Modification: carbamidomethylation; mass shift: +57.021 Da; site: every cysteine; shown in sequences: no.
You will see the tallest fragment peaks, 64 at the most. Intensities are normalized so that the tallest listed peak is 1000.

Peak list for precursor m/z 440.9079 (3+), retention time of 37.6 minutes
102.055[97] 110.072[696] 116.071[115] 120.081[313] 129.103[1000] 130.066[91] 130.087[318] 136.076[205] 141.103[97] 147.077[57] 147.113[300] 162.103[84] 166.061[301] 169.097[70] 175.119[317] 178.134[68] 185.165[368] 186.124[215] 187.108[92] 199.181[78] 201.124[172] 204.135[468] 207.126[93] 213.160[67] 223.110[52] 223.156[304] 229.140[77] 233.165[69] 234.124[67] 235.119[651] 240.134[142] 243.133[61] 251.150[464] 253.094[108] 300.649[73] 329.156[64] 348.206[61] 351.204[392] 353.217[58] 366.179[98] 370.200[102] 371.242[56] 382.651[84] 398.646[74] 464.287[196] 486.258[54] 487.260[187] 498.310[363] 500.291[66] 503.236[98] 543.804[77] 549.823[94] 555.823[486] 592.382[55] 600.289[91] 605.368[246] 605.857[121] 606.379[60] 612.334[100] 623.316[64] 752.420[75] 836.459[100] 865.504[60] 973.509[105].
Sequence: PHLHDEKIFGK - 99%
Elemental formula: C61H93N17O16 | Calculated mass: 1319.6986 Da | Error: +2.5 ppm | Intensity explained: 52% | Backbone bonds with an ion: 10 of 10 | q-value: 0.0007 | Neutral mass: 1319.702 Da | Order not fixed by the main ion series: none
Marked peaks: 147.113 -> y1 | 204.135 -> y2 | 351.204 -> y3 | 464.287 -> y4 | 592.382 -> y5 | 836.459 -> y7 | 973.509 -> y8 | 487.260 -> y8++ | 543.804 -> y9++ | 612.334 -> y10++ | 235.119 -> b2 | 348.206 -> b3 | 243.133 -> b4++ | 600.289 -> b5 | 300.649 -> b5++ | 129.103 -> y1-H2O | 130.087 -> y1-NH3 | 186.124 -> y2-H2O | 187.108 -> y2-NH3 | 207.126 -> a2 | 366.179 -> int LHD | 486.258 -> int DEKI | 503.236 -> int HLHD | 102.055 -> immonium E | 110.072 -> immonium H | 120.081 -> immonium F

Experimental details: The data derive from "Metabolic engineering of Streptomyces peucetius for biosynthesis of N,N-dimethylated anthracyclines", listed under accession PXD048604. The sample is from Streptomyces peucetius subsp. caesius. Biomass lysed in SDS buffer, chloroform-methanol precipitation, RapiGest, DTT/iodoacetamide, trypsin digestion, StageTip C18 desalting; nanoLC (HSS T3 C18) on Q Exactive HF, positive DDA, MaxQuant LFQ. Protease: trypsin. Fragment spectra were generated by HCD and measured on Q Exactive HF.